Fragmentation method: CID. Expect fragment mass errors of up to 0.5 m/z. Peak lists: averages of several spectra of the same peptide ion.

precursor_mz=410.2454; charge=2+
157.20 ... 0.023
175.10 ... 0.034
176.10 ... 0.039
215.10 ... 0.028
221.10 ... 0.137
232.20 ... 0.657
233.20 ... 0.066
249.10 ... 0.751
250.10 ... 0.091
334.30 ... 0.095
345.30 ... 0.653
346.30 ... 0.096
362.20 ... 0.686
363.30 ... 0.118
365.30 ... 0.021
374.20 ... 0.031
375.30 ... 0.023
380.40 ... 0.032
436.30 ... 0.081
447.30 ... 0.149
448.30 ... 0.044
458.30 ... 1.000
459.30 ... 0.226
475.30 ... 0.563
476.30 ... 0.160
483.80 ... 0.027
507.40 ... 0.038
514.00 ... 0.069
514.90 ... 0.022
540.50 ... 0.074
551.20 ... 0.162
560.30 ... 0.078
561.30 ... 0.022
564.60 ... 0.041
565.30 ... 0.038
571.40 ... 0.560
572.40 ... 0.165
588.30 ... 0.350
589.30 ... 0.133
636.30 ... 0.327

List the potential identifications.
E[Glu->pyro-Glu]HILLGR
Chance of being right: 99%

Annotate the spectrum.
[(175.10, "y1 +R"), (232.20, "y2 +G"), (345.30, "y3 +L"), (458.30, "y4 +L"), (571.40, "y5 +I"), (249.10, "b2 +E[Glu->pyro-Glu]H"), (362.20, "b3 +I"), (475.30, "b4 +L"), (588.30, "b5 +L"), (157.20, "y1-H2O"), (215.10, "y2-NH3"), (221.10, "a2"), (334.30, "a3"), (447.30, "a4"), (363.30, "b3 isotope"), (459.30, "y4 isotope"), (476.30, "b4 isotope"), (572.40, "y5 isotope"), (589.30, "b5 isotope")]

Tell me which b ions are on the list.
b2, b3, b4 and b5.

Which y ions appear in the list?
y1, y2, y3, y4 and y5.